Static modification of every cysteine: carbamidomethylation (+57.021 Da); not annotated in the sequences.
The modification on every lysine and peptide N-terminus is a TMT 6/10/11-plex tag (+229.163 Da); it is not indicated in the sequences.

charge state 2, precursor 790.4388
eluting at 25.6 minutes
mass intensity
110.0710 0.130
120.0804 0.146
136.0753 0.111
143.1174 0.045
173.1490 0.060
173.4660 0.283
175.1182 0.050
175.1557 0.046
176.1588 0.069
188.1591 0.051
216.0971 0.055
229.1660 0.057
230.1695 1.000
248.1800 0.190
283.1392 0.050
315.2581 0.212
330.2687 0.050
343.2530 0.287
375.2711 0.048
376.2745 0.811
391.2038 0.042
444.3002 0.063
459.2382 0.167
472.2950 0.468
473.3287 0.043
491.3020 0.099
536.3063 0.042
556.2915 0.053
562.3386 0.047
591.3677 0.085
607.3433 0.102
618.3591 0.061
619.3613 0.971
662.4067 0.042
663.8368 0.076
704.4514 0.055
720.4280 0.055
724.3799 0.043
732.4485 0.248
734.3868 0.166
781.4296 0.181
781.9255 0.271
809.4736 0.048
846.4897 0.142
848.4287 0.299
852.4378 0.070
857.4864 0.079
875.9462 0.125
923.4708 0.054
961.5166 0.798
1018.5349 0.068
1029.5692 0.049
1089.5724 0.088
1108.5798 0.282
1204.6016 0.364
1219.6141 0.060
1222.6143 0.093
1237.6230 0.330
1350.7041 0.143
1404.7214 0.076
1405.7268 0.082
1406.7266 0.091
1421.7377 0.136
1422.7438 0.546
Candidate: IEFLNDGADK, 99%
Precursor error: -1.8 ppm
Bond coverage: 9 of 9
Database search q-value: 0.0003
Neutral mass: 1578.863 Da
Annotation: 120.0804 (F immonium) | 230.1695 (cleaved tag) | 315.2581 (a1) | 343.2530 (b1) | 376.2745 (y1) | 444.3002 (a2) | 472.2950 (b2) | 491.3020 (y2) | 562.3386 (y3) | 591.3677 (a3) | 619.3613 (b3) | 704.4514 (a4) | 732.4485 (b4) | 734.3868 (y5) | 781.4296 (prec-H2O^2) | 781.9255 (prec-NH3^2) | 846.4897 (b5) | 848.4287 (y6) | 961.5166 (b6) | 1018.5349 (b7) | 1089.5724 (b8) | 1108.5798 (y8) | 1204.6016 (b9) | 1219.6141 (y9-H2O) | 1237.6230 (y9)

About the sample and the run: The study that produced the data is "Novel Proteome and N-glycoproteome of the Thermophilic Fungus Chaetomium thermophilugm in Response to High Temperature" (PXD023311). The sample comes from Thermochaetoides thermophila. Recorded for this sample: strain: CGMCC 3.17990; material: mycelium; medium: CCM medium; time: 3 days growth; temperature: 30, 50 and 55 °C mixed in one TMT set; fraction: 12. enzyme=trypsin. Instrument: Q Exactive Plus; fragmentation: HCD.